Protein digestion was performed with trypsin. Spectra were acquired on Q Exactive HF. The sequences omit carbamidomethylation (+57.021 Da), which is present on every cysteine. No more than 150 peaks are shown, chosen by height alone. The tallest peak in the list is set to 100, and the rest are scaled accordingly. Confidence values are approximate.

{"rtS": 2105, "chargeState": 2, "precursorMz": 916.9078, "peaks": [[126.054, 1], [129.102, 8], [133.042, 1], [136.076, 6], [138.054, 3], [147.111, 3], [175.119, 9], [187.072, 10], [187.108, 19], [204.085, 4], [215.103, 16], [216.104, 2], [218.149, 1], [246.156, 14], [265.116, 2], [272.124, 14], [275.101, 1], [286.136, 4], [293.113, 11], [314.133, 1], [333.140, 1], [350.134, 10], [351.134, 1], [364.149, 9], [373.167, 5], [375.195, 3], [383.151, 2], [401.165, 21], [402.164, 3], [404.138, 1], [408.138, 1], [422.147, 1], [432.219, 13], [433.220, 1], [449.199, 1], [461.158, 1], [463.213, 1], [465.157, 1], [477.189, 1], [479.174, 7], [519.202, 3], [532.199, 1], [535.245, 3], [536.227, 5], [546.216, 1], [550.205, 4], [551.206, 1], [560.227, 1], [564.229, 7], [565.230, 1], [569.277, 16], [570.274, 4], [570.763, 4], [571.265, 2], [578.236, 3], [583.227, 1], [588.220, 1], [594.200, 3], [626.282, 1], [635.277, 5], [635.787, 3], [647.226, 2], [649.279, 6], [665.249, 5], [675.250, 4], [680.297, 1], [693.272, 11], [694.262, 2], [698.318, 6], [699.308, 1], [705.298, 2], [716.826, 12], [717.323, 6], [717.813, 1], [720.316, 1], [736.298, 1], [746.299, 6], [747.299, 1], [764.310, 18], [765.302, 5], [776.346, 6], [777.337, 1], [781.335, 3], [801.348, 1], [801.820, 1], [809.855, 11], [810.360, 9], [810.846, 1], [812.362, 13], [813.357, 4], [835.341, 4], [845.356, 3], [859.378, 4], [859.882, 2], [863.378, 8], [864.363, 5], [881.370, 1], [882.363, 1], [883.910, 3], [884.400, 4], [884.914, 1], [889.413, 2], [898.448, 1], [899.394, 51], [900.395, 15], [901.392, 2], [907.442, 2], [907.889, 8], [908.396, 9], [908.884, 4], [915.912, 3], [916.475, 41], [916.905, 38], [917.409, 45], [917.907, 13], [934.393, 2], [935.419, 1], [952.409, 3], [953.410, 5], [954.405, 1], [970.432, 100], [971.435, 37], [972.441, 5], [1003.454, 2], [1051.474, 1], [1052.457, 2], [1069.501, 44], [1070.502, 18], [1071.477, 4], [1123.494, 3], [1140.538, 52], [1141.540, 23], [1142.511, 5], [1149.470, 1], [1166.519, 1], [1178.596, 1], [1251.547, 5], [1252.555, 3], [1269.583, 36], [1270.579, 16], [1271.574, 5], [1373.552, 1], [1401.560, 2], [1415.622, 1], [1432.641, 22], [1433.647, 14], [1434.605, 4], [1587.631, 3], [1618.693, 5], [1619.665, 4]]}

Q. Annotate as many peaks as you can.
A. y1 at 175.119; y2 at 246.156; y3 at 375.195; y4 at 432.219; y5 at 569.277; y6 at 698.318; y7 at 812.362; y8 at 899.394; y9 at 970.432; y10 at 1069.501; y10 2+ at 535.245; y11 at 1140.538; y11 2+ at 570.763; y12 at 1269.583; y13 at 1432.641; y13 2+ at 716.826; y14 2+ at 781.335; y15 at 1618.693; y15 2+ at 809.855; y16 2+ at 859.378; b2 at 215.103; b3 at 272.124; b4 at 401.165; b5 at 564.229; b6 at 693.272; b7 at 764.310; b8 at 863.378; b15 at 1587.631; y6-H2O at 680.297; y8-H2O at 881.370; y8-NH3 at 882.363; y9-H2O at 952.409; y9-NH3 at 953.410; y10-H2O at 1051.474; y10-NH3 at 1052.457; y11-NH3 at 1123.494; y12-H2O at 1251.547; y12-H2O 2+ at 626.282; y13-NH3 at 1415.622; y15-NH3 2+ at 801.348; b4-H2O at 383.151; b5-H2O at 546.216; b6-H2O at 675.250; b7-H2O at 746.299; b8-H2O at 845.356; a2 at 187.108; parent-H2O 2+ at 907.889; parent 2+ at 916.905; internal GE at 187.072; internal EY-CO at 265.116; internal EY-H2O at 275.101; internal VGE at 286.136; internal EY at 293.113; internal GEY at 350.134; internal YEA at 364.149; internal ASNE at 402.164; internal VGEY at 449.199; internal GEYE at 479.174; immonium Y at 136.076; b2 M+1 at 216.104; internal GEY M+1 at 351.134; y4 M+1 at 433.220; b5 M+1 at 565.230; y11 2+ M+1 at 571.265; y13 2+ M+1 at 717.323; b7-H2O M+1 at 747.299; y15 2+ M+1 at 810.360; y7 M+1 at 813.357; y16 2+ M+1 at 859.882; y8 M+1 at 900.395; y8 M+2 at 901.392; parent-H2O 2+ M+1 at 908.396; parent 2+ M+1 at 917.409; parent 2+ M+2 at 917.907; y9-NH3 M+1 at 954.405; y9 M+1 at 971.435; y9 M+2 at 972.441; y10 M+1 at 1070.502; y11 M+1 at 1141.540; y12-H2O M+1 at 1252.555; y12 M+1 at 1270.579; y12 M+2 at 1271.574; y13 M+1 at 1433.647

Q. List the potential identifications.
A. DVGEYEAVASNEHGEAR
Confidence: 0.99

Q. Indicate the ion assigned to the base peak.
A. m/z 970.432 is assigned as y9, that is, the last 9 residues (ASNEHGEAR), charge 1+.